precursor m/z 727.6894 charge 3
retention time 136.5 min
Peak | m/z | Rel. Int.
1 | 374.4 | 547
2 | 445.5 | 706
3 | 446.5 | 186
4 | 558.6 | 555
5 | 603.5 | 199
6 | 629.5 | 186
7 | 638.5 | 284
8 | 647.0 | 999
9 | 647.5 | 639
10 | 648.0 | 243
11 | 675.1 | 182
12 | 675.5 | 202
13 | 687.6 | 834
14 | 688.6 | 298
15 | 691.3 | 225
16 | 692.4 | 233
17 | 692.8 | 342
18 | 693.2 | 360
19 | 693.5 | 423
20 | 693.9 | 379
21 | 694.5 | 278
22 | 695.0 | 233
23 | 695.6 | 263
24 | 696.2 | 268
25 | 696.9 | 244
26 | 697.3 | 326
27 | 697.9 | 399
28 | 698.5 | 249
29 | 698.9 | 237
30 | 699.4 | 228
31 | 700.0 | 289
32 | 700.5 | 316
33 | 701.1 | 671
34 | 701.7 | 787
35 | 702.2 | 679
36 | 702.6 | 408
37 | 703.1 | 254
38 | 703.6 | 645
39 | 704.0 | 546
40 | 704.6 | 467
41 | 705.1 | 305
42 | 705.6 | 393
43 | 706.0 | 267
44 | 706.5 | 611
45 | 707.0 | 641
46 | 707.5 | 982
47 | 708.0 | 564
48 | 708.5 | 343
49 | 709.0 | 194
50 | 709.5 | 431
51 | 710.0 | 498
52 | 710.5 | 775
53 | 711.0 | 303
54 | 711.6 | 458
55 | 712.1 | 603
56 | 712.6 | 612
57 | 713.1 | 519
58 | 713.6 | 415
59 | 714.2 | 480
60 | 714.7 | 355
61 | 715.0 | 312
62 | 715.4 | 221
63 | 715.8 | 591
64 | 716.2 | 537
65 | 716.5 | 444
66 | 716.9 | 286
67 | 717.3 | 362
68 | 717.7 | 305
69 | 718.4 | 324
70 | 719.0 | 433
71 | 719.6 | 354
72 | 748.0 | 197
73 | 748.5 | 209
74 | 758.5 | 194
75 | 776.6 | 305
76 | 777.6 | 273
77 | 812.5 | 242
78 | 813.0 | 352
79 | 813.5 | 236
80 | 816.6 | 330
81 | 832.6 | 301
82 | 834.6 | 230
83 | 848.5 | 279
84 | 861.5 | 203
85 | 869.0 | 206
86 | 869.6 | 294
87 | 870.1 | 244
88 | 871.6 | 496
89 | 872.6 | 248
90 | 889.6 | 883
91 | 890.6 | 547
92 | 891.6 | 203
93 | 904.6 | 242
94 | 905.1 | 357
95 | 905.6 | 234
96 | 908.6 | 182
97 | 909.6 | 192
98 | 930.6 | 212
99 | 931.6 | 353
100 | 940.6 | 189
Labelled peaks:
374.4 y3 +AQR
445.5 y4 +A
558.6 y5 +L
687.6 y6 +E
816.6 y7 +E
930.6 y8 +N
603.5 y10²⁺ +M[Oxidation]Q
647.0 y11²⁺ +S
703.6 y12²⁺ +I
834.6 y14²⁺ +DF
629.5 b6
776.6 b7 +F
889.6 b8 +I
748.0 b13²⁺
812.5 b14²⁺ +E
869.0 b15²⁺ +L
904.6 b16²⁺ +A
758.5 b7-H2O
446.5 y4 iso1
688.6 y6 iso1
890.6 b8 iso1
Possible identities:
* LASLEDFISM[Oxidation]QNEELAAQR (confident)
Chemical formula: C92H149N25O34S | Precursor error: +2.0 ppm | Share of listed intensity explained: 23% | Cleavages seen: 11 of 18 | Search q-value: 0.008 | Precursor neutral mass: 2180.046 Da | Order not fixed by the main ion series: L1-E5, M10-Q11, A17-R19

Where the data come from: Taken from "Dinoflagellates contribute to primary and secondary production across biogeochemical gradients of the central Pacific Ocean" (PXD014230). The digest was prepared with trypsin. Acquisition was done on Orbitrap Fusion. Expect fragment mass errors of up to 0.5 m/z.